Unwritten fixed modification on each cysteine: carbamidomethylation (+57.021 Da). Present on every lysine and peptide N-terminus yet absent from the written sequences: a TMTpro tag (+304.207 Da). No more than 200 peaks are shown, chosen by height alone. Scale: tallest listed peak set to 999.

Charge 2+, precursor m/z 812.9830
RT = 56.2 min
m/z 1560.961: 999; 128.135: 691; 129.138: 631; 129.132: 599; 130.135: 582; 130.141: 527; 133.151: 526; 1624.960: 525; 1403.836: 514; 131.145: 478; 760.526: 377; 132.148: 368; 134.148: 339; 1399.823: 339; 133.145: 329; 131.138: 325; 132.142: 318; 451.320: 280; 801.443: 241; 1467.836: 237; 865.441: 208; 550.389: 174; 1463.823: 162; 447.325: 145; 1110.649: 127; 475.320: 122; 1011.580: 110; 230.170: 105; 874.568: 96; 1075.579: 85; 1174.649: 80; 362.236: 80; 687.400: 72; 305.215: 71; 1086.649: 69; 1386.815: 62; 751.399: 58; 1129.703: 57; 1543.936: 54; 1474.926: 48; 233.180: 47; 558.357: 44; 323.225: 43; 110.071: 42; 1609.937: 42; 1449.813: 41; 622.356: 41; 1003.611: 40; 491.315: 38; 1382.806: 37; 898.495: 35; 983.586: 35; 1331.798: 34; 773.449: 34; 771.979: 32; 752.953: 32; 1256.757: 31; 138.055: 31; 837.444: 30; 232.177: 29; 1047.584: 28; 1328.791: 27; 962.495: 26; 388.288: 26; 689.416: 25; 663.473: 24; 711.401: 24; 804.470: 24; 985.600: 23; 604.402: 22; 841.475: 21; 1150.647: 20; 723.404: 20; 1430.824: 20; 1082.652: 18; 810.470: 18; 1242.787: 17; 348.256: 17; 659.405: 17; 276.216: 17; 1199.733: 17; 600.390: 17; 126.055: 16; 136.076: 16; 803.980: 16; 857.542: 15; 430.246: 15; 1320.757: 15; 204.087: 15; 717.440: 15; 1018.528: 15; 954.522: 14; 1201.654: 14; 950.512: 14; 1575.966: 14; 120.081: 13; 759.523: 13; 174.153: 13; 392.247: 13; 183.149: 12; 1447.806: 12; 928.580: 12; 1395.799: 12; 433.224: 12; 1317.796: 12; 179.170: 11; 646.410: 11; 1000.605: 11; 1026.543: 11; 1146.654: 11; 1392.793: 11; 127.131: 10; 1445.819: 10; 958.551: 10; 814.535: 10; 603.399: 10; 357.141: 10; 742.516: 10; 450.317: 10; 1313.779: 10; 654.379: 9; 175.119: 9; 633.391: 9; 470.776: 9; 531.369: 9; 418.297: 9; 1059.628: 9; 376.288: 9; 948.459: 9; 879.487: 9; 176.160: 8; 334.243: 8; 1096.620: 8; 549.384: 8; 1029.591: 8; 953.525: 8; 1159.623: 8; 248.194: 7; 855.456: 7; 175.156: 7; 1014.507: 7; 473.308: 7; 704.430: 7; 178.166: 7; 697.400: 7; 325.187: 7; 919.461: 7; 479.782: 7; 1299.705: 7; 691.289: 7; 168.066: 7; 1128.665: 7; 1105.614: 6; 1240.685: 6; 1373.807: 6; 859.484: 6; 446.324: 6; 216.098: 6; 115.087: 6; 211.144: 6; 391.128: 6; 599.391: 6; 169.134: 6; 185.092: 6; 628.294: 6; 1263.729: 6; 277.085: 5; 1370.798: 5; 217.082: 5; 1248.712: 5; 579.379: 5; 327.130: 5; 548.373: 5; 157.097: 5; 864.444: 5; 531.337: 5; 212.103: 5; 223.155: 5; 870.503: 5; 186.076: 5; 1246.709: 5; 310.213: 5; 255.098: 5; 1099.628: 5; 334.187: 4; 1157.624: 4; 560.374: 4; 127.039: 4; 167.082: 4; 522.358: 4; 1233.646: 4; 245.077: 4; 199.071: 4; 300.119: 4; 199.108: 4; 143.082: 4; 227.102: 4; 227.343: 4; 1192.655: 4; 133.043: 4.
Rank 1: GIM[Oxidation]ENPIVK
Probability correct: 0.99
Other possibilities: none
Modified residues: oxidation on M3 | Elemental formula: C60[13C]14H127N13[15N]4O20S | Share of listed intensity explained: 68% | Backbone bonds with an ion: 8 of 8 | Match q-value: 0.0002 | Source protein: Protein associated with LIN7 2, MAGUK p55 family member (Pals2, B5DFE0) | Residues: 53-61 | Species: Rattus norvegicus | Precursor neutral mass: 1623.951 Da
Matched peaks: 451.320 y1; 550.389 y2; 663.473 y3; 760.526 y4; 874.568 y5; 1003.611 y6; 1150.647 y7; 1263.729 y8; 362.236 b1; 475.320 b2; 622.356 b3; 751.399 b4; 865.441 b5; 962.495 b6; 1075.579 b7; 1174.649 b8; 742.516 y4-H2O; 857.542 y5-NH3; 985.600 y6-H2O; 1086.649 y7-CH4SO; 1199.733 y8-CH4SO; 1246.709 y8-NH3; 558.357 b3-CH4SO; 687.400 b4-CH4SO; 801.443 b5-CH4SO; 898.495 b6-CH4SO; 1011.580 b7-CH4SO; 1110.649 b8-CH4SO; 1157.624 b8-NH3; 334.243 a1; 447.325 a2; 723.404 a4; 837.444 a5; 1047.584 a7; 1146.654 a8; 803.980 precursor-H2O²⁺; 804.470 precursor-NH3²⁺; 1624.960 precursor; 310.213 internal PIV; 325.187 internal NPI; 391.128 internal M[Oxidation]EN; 305.215 whole tag; 127.131 reporter ion; 128.135 reporter ion; 129.132 reporter ion; 129.138 reporter ion; 130.135 reporter ion; 130.141 reporter ion; 131.138 reporter ion; 131.145 reporter ion; 132.142 reporter ion; 132.148 reporter ion; 133.145 reporter ion; 133.151 reporter ion; 134.148 reporter ion

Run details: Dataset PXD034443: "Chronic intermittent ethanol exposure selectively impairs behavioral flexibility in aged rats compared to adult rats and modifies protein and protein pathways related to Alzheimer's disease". Biological source: Rattus norvegicus. Experimental condition: material: hippocampus; time: aged (70 weeks old at start); tmt mix: ethanol gavage and water gavage rats; fraction: 4. Protein cleavage by trypsin. Instrument of acquisition: Q Exactive HF.